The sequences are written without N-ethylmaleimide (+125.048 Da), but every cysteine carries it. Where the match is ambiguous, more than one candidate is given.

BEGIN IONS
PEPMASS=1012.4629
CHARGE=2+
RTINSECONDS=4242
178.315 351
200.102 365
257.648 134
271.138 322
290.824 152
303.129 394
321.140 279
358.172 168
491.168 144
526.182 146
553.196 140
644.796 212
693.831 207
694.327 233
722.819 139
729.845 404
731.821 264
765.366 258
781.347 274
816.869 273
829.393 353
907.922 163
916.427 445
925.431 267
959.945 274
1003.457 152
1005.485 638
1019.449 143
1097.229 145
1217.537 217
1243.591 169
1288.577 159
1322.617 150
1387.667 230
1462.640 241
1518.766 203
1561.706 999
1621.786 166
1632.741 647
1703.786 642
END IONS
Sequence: SSPMGELFRPDNMVAAQSS - 99%
Theoretical neutral mass: 2022.9139 Da
Error: -1.3 ppm
Residues the ladder does not order: P3-M4, G5-L7, F8-R9, P10-M13
What each peak is: int(AQ) at 200.102, int(AAQ) at 271.138, y3-H2O at 303.129, y3 at 321.140, int(AAQS) at 358.172, b13-H2O++ at 722.819, b13++ at 731.821, b14++ at 781.347, b15++ at 816.869, b17-NH3++ at 907.922, b17++ at 916.427, y17++ at 925.431, b18++ at 959.945, precursor-H2O++ at 1003.457, b9 at 1005.485, y10 at 1019.449, y12 at 1322.617, b13 at 1462.640, b14 at 1561.706, y15 at 1621.786, b15 at 1632.741, b16 at 1703.786

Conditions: Organisms in this study: Yarrowia lipolytica and Rhodotorula toruloides. Conditions of this sample: strain: IFO0880; material: cells; method: label-free data-dependent acquisition, Orbitrap Fusion Lumos. Digestion protease: trypsin. Ion dissociation was performed by HCD.